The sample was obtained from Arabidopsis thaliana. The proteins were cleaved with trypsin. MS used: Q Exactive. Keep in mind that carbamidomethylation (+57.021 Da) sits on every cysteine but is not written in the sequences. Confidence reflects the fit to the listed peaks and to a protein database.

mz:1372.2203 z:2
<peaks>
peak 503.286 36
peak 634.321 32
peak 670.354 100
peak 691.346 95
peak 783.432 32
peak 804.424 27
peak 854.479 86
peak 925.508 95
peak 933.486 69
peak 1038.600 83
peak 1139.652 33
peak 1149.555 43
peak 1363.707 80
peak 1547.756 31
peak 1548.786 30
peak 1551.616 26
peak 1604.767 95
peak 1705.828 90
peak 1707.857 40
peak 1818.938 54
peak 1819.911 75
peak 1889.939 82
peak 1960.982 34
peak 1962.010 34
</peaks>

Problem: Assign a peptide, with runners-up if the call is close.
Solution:
- KANLQDLAALTGGEVITDELGMNLEK: 99%

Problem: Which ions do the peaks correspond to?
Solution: 503.286 y4 | 634.321 y5 | 670.354 b6 | 691.346 y6 | 783.432 b7 | 804.424 y7 | 854.479 b8 | 925.508 b9 | 933.486 y8 | 1038.600 b10 | 1139.652 b11 | 1149.555 y10 | 1363.707 prec-NH3++ | 1547.756 y14 | 1604.767 y15 | 1705.828 y16 | 1818.938 y17 | 1889.939 y18 | 1960.982 y19